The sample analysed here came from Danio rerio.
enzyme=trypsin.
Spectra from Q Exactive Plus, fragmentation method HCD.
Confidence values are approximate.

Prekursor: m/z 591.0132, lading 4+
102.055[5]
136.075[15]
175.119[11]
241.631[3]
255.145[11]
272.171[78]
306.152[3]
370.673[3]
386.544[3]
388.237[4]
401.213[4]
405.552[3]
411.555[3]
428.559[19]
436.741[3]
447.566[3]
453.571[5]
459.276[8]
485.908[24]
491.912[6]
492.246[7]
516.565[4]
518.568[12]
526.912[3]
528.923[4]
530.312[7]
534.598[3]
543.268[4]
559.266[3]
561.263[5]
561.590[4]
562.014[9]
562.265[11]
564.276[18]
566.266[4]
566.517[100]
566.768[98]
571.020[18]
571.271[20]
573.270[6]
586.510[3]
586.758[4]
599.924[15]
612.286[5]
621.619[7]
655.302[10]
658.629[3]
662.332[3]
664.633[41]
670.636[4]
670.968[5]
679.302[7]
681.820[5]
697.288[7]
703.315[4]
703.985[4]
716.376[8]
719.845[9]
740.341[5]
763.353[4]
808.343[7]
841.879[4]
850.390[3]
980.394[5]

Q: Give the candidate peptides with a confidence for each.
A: [TMT6plex]-SAAAADRERGS[Phospho]GDEDYEPR
Confidence in the match: 99%
Not ruled out: n/a

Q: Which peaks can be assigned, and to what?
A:
* 175.119 = y1 +R
* 272.171 = y2 +P
* 401.213 = y3 +E
* 564.276 = y4 +Y
* 679.302 = y5 +D
* 808.343 = y6 +E
* 980.394 = y8 +GD
* 388.237 = b2 +[TMT6plex]-SA
* 459.276 = b3 +A
* 530.312 = b4 +A
* 716.376 = b6 +AD
* 436.741 = b7^2 +R
* 386.544 = b9^3 +ER
* 405.552 = b10^3 +G
* 518.568 = b13^3 +S[Phospho]GD
* 599.924 = b15^3 +ED
* 697.288 = b17^3 +YE
* 255.145 = y2-17
* 850.390 = b15-98^2
* 566.517 = precursor-98^4
* 586.510 = precursor-18^4
* 586.758 = precursor-17^4
* 102.055 = immonium E
* 136.075 = immonium Y
* 566.768 = precursor-98^4 M+1

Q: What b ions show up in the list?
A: b2, b3, b4, b6, b7, b9, b10, b13, b15 and b17.

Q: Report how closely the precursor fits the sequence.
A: The calculated value is m/z 591.0131, and the resulting error is +0.2 ppm.

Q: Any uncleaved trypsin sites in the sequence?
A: Yes, 2: after R7 and R9.

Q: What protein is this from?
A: Golgi phosphoprotein 3 (golph3a, Q503S3), residues 21 to 39.